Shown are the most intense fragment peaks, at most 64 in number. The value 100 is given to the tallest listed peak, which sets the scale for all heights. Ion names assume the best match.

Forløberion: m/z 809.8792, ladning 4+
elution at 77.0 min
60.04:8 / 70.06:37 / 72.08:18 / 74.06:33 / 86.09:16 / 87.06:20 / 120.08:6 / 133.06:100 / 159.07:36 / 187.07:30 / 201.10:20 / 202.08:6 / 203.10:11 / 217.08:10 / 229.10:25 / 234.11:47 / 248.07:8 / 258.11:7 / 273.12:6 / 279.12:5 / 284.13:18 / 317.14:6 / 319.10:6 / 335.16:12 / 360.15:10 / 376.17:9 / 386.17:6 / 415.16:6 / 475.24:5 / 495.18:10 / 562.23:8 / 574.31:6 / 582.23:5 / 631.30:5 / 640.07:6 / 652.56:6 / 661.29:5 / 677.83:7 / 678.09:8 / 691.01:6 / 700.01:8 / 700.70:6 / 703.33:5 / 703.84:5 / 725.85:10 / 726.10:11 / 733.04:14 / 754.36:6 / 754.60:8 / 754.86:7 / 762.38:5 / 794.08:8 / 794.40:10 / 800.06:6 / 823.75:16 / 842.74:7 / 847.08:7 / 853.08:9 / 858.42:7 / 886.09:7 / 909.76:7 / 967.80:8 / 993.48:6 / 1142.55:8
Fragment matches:
133.06 y1
234.11 y2
335.16 y3
495.18 y4
187.07 b2
284.13 b3
415.16 b4
562.23 b5
661.29 b6
1142.55 b20^2+
217.08 y2-17
317.14 y3-18
159.07 a2
201.10 int(PM-28)
202.08 int(SN)
203.10 int(TT)
229.10 int(PM)
248.07 int(SC[Carbamidomethyl])
273.12 int(SNA)
360.15 int(SNAS)
376.17 int(PMF)
475.24 int(PMFV)
574.31 int(PMFVV)
60.04 imm(S)
70.06 imm(P)
72.08 imm(V)
74.06 imm(T)
86.09 imm(L/I)
87.06 imm(N)
120.08 imm(F)
Hits:
1. DAPMFVVGVNEHEYKPELDIVSNASC[Carbamidomethyl]TTN | good
Modifications: carbamidomethylation on C26 | Formula: C139H214N36O49S2 | Theoretical neutral mass: 3235.4802 Da | Error: +2.3 ppm | Matched intensity: 68% | Backbone bonds with an ion: 10 of 28 | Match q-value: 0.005 | Protein match: Glyceraldehyde-3-phosphate dehydrogenase (L484_006727, W9RTC6) | Protein positions: 132-160 | Neutral mass: 3235.488 Da | Specificity: one end was not made by the enzyme | Residues whose order the peaks leave open: D1-A2, V7-I20, V21-S25

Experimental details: In terms of species, the sample is from Morus alba. Conditions of this sample: material: suspension culture cells; extract: total protein, phenol extraction, tryptic digest. Proteins were digested with trypsin. The instrument in this experiment was 6550 iFunnel Q-TOF LC/MS; ions were fragmented by CID.